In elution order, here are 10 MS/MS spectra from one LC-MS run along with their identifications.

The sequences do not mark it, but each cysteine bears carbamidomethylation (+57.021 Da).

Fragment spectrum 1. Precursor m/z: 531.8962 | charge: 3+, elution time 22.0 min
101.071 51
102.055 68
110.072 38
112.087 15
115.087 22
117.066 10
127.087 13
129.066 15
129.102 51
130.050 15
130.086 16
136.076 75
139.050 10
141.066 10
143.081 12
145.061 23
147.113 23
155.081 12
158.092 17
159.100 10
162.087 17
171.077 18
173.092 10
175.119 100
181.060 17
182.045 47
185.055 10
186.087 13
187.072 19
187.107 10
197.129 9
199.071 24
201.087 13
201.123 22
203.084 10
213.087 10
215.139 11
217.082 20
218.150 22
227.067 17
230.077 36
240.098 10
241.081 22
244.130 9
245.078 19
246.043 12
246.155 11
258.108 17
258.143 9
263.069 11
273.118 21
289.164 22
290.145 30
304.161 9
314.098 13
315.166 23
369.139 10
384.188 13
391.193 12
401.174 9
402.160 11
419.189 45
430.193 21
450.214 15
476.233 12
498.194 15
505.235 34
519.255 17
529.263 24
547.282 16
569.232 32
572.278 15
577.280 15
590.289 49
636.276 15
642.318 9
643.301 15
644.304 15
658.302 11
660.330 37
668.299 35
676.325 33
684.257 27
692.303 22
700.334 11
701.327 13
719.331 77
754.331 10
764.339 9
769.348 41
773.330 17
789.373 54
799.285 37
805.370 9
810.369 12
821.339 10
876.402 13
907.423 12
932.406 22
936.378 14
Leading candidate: KDADVEDEDTEEAK, probability 90%
Labelled peaks: 102.06 -> immonium E; 129.10 -> y1-18; 130.09 -> y1-17; 147.11 -> y1; 201.12 -> y2-17; 218.15 -> y2; 244.13 -> b2; 315.17 -> b3; 430.19 -> b4; 476.23 -> y4; 529.26 -> b5; 577.28 -> y5; 658.30 -> b6; 692.30 -> y6; 773.33 -> b7; 821.34 -> y7; 936.38 -> y8
Likely co-fragmented peptide: GGDIEAQSER, 2+, precursor 531.25. Ions: 175.12 -> y1; 230.08 -> b3; 304.16 -> y2; 391.19 -> y3; 519.26 -> y4; 590.29 -> y5; 719.33 -> y6

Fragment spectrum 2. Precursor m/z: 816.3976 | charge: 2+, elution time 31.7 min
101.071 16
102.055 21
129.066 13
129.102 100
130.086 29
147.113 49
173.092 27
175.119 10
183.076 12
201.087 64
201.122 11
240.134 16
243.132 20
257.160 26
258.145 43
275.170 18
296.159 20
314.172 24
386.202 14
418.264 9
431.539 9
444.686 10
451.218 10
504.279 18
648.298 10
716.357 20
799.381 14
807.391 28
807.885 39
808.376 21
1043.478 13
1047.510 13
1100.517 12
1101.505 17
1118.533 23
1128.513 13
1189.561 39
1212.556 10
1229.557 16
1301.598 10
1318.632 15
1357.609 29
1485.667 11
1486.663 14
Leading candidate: EALEAAEREETQQK, probability 99%
Labelled peaks: 101.07 -> immonium Q; 102.06 -> a1; 129.10 -> y1-18; 130.09 -> y1-17; 147.11 -> y1; 173.09 -> a2; 183.08 -> b2-18; 201.09 -> b2; 243.13 -> int LE; 257.16 -> y2-18; 258.15 -> y2-17; 275.17 -> y2; 296.16 -> b3-18; 314.17 -> b3; 386.20 -> y3-17; 451.22 -> y7-17^2+; 504.28 -> y4; 716.36 -> y12^2+; 807.39 -> p-18^2+; 807.89 -> p-17^2+; 1047.51 -> y8; 1100.52 -> y9-18; 1101.51 -> y9-17; 1118.53 -> y9; 1128.51 -> b10; 1189.56 -> y10; 1212.56 -> b11-17; 1229.56 -> b11; 1301.60 -> y11-17; 1318.63 -> y11; 1357.61 -> b12; 1485.67 -> b13; 1486.66 -> b13 isotope

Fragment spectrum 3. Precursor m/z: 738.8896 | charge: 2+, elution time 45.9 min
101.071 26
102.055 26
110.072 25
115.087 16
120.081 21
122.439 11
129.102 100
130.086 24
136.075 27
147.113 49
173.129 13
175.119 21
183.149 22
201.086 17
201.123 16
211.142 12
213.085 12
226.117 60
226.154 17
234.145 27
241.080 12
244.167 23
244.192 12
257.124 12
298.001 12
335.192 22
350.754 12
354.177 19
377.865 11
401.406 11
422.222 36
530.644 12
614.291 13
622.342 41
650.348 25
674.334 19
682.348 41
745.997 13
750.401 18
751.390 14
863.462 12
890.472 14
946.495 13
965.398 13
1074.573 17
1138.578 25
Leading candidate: LPQQM(+15.99)LQSLSTSK, probability 99%
Labelled peaks: 101.07 -> immonium Q; 129.10 -> y1-18; 130.09 -> y1-17; 147.11 -> y1; 183.15 -> a2; 211.14 -> b2; 234.15 -> y2; 335.19 -> y3; 354.18 -> int PQQ; 422.22 -> y4; 614.29 -> b5; 622.34 -> y6; 650.35 -> y12-64^2+; 682.35 -> y12^2+; 750.40 -> y7; 1074.57 -> y10-64; 1138.58 -> y10

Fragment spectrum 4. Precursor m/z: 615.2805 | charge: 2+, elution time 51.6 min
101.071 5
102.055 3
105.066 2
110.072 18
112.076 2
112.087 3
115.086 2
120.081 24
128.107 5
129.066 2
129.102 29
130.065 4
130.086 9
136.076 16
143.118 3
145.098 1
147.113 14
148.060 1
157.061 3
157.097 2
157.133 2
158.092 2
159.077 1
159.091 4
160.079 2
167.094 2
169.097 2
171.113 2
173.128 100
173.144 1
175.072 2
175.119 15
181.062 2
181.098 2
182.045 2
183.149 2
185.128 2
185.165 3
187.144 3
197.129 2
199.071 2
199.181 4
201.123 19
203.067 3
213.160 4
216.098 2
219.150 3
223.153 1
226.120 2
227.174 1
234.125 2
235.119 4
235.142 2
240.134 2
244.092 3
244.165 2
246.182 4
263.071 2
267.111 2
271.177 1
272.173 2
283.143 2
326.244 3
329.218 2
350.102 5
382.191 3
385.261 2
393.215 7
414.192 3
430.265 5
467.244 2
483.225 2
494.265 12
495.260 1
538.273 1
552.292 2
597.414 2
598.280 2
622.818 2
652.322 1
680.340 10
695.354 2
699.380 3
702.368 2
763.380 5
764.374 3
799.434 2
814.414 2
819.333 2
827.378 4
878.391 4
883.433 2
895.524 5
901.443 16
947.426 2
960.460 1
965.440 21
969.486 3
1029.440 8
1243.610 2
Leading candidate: SISDM(+15.99)WTM(+15.99)VK, probability 99%
Labelled peaks: 129.10 -> y1-18; 130.09 -> y1-17; 147.11 -> y1; 159.09 -> immonium W; 173.13 -> a2; 201.12 -> b2; 246.18 -> y2; 329.22 -> y3-64; 350.10 -> int SDM(+15.99); 382.19 -> y6-64^2+; 393.22 -> y3; 414.19 -> y6^2+; 430.27 -> y4-64; 494.27 -> y4; 680.34 -> y5; 763.38 -> y6-64; 819.33 -> b7-18; 827.38 -> y6; 965.44 -> y8-64; 1029.44 -> y8

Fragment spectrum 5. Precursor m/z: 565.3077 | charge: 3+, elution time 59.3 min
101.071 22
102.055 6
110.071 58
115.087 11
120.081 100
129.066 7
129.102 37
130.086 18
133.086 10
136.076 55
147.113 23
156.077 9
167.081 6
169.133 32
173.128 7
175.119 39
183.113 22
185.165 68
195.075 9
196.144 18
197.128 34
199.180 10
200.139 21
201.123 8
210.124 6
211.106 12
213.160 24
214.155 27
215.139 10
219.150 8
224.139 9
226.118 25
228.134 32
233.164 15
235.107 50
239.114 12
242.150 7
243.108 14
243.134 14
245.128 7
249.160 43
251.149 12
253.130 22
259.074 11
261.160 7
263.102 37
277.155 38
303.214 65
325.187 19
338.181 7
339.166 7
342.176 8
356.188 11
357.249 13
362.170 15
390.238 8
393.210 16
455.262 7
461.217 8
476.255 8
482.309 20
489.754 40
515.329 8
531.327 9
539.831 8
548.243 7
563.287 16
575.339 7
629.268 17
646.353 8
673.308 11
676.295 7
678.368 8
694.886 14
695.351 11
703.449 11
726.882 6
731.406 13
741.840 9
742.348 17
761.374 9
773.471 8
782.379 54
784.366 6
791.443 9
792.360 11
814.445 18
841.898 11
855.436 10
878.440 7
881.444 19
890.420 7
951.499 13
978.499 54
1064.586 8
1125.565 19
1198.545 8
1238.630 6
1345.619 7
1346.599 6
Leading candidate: QLPQVLHM(+15.99)SELLNR, probability 90%
Labelled peaks: 101.07 -> a1; 102.06 -> immonium E; 110.07 -> immonium H; 175.12 -> y1; 214.16 -> a2; 224.14 -> b2-18; 242.15 -> b2; 515.33 -> y4; 694.89 -> y12-64^2+; 726.88 -> y12^2+; 731.41 -> y6; 814.45 -> y7-64; 878.44 -> y7; 951.50 -> y8-64; 1064.59 -> y9-64

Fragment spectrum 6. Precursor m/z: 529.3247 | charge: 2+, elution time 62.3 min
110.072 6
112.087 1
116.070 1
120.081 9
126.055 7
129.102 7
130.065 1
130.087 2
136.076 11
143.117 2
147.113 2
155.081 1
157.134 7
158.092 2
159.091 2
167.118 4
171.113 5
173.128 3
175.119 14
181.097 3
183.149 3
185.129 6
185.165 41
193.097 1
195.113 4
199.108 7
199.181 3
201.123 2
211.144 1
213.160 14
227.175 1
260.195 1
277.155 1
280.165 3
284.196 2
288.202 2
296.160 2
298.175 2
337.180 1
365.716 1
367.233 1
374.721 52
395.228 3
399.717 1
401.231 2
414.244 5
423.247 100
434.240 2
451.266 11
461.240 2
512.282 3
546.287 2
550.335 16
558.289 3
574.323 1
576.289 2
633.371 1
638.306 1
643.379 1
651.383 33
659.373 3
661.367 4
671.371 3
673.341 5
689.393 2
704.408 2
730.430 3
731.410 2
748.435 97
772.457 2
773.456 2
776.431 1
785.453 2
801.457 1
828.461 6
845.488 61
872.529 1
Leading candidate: VLPPTVYLR, probability 99%
Labelled peaks: 112.09 -> immonium R-17; 136.08 -> immonium Y; 158.09 -> y1-17; 167.12 -> int PP-28; 171.11 -> int PT-28; 173.13 -> int TV-28; 175.12 -> y1; 181.10 -> int PT-18; 183.15 -> int LP-28; 185.17 -> a2; 195.11 -> int PP; 199.11 -> int PT; 201.12 -> int TV; 211.14 -> int LP; 213.16 -> b2; 277.16 -> int YL; 280.17 -> int PTV-18; 288.20 -> y2; 296.16 -> int PPT; 298.18 -> int PTV; 365.72 -> y6-18^2+; 374.72 -> y6^2+; 395.23 -> int PPTV; 414.24 -> y7-18^2+; 423.25 -> y7^2+; 434.24 -> y3-17; 451.27 -> y3; 461.24 -> int PTVY; 550.34 -> y4; 558.29 -> int PPTVY; 574.32 -> int PTVYL; 633.37 -> y5-18; 651.38 -> y5; 671.37 -> int PPTVYL; 730.43 -> y6-18; 731.41 -> y6-17; 748.44 -> y6; 828.46 -> y7-17; 845.49 -> y7

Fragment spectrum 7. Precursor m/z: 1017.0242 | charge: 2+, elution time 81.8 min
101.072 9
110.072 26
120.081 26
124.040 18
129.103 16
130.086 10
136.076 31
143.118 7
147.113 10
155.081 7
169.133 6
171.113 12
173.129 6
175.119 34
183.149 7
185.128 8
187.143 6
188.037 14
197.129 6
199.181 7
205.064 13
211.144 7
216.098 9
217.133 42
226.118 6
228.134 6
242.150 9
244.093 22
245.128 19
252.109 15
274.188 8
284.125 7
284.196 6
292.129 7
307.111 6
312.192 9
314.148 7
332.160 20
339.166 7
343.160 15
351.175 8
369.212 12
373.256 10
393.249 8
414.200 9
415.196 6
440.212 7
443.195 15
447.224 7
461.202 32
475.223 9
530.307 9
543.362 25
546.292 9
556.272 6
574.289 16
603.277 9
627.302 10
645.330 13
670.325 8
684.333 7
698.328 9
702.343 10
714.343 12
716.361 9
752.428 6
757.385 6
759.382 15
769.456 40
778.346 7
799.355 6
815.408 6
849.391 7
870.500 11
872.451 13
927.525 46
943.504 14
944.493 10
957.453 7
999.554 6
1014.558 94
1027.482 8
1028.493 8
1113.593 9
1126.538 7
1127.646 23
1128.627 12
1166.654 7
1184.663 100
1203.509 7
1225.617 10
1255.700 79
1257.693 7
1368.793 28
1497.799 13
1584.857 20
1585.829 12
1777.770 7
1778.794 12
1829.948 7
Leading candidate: GM(+15.99)PFSELAGLSGTPEGLVVR, probability 99%
Labelled peaks: 120.08 -> immonium F; 143.12 -> int GL-28; 171.11 -> int GL; 175.12 -> y1; 185.13 -> int LA; 205.06 -> b2; 217.13 -> int PF-28; 242.15 -> int LAG; 245.13 -> int PF; 274.19 -> y2; 284.13 -> int PEG; 314.15 -> int PFS-18; 332.16 -> int PFS; 343.16 -> int SGTP; 373.26 -> y3; 461.20 -> int PFSE; 543.36 -> y5; 574.29 -> int PFSEL; 714.34 -> b7-64; 752.43 -> y7-17; 769.46 -> y7; 778.35 -> b7; 870.50 -> y8; 927.53 -> y9; 1014.56 -> y10; 1127.65 -> y11; 1166.65 -> y12-18; 1184.66 -> y12; 1255.70 -> y13; 1368.79 -> y14; 1584.86 -> y16

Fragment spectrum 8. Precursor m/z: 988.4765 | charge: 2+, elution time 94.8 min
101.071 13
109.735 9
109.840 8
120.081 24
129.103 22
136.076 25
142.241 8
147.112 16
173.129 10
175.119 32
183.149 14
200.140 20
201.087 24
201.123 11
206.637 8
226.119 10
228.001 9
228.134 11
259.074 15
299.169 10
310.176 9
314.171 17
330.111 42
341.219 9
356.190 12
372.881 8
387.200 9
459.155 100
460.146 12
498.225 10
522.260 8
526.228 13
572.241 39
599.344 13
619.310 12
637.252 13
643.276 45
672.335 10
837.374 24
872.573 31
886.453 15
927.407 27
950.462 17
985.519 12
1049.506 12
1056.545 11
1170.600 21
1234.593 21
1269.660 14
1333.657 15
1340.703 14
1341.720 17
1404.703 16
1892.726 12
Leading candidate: (-17.03)-QM(+15.99)AEIAVNAVLTVADM(+15.99)ER, probability 99%
Labelled peaks: 101.07 -> immonium Q; 173.13 -> int TV-28; 175.12 -> y1; 201.09 -> int AE; 201.12 -> int TV; 259.07 -> b2; 314.17 -> int AEI; 330.11 -> b3; 356.19 -> int AVNA; 387.20 -> y3-64; 459.16 -> b4; 572.24 -> b5; 637.25 -> y5; 643.28 -> b6; 837.37 -> y7; 927.41 -> b9; 950.46 -> y8; 1170.60 -> y11-64; 1234.59 -> y11; 1333.66 -> y12; 1340.70 -> y13-64; 1404.70 -> y13

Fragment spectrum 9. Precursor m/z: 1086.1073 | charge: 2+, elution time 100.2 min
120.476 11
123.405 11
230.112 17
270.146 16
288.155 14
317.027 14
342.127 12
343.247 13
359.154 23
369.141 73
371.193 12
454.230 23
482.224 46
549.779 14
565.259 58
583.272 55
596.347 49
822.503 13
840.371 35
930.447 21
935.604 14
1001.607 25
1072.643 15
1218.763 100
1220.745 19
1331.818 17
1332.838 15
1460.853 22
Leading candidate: (-17.03)-QAADLTQELPSVLLLHQLAK, probability 90%
Labelled peaks: 230.11 -> int TQ; 359.15 -> int TQE; 369.14 -> b4; 371.19 -> int QEL; 454.23 -> a5; 482.22 -> b5; 565.26 -> b6-18; 583.27 -> b6; 596.35 -> y5; 840.37 -> b8; 935.60 -> y8; 1218.76 -> y11

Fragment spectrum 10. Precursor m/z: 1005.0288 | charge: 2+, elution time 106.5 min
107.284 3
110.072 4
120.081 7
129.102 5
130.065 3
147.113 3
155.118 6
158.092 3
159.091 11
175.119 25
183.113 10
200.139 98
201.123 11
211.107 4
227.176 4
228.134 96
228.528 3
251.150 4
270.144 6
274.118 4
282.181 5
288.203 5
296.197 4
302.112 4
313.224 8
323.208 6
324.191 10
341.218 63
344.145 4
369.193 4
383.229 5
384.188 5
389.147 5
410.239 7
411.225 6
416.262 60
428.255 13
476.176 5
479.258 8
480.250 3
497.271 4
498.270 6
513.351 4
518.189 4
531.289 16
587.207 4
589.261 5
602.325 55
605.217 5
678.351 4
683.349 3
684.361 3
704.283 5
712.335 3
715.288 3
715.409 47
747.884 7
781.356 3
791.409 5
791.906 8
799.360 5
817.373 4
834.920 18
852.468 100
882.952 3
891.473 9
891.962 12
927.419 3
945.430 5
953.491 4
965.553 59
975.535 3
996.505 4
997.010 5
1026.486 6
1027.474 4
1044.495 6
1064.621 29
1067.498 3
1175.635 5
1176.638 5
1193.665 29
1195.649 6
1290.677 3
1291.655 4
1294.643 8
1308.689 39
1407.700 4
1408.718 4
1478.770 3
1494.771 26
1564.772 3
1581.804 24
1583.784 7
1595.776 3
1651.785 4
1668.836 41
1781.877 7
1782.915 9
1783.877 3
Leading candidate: NLLSSWDEVIHIADQLR, probability 99%
Labelled peaks: 110.07 -> immonium H; 158.09 -> y1-17; 159.09 -> immonium W; 175.12 -> y1; 183.11 -> int LS-18; 200.14 -> a2; 201.12 -> int LS; 211.11 -> b2-17; 227.18 -> int LL; 228.13 -> b2; 251.15 -> int IH; 274.12 -> int SW; 288.20 -> y2; 302.11 -> int WD; 313.22 -> a3; 323.21 -> b3-18; 324.19 -> b3-17; 341.22 -> b3; 344.15 -> int DEV; 389.15 -> int SWD; 410.24 -> b4-18; 411.23 -> b4-17; 416.26 -> y3; 428.26 -> b4; 476.18 -> int SSWD; 479.26 -> int EVIH; 497.27 -> b5-18; 518.19 -> int SWDE; 531.29 -> y4; 602.33 -> y5; 683.35 -> b6-18; 715.41 -> y6; 747.88 -> y12^2+; 791.41 -> y13^2+; 791.91 -> y13^2+ isotope; 799.36 -> b7-17; 834.92 -> y14^2+; 852.47 -> y7; 882.95 -> y15-17^2+; 927.42 -> b8-18; 945.43 -> b8; 965.55 -> y8; 996.51 -> p-17^2+; 997.01 -> p-17^2+ isotope; 1026.49 -> b9-18; 1027.47 -> b9-17; 1044.50 -> b9; 1064.62 -> y9; 1176.64 -> y10-17; 1193.67 -> y10; 1290.68 -> y11-18; 1291.66 -> y11-17; 1294.64 -> b11; 1308.69 -> y11; 1478.77 -> b13; 1494.77 -> y12; 1564.77 -> y13-17; 1581.80 -> y13; 1668.84 -> y14

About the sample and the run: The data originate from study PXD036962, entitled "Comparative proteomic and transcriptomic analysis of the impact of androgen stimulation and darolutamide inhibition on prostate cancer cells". The sample analysed here came from Homo sapiens. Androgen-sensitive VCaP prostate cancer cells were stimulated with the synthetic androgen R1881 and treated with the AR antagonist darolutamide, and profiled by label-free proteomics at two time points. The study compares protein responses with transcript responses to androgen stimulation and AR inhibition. Protease: trypsin. The mass spectrometer used was Q Exactive Plus, with HCD as the fragmentation method.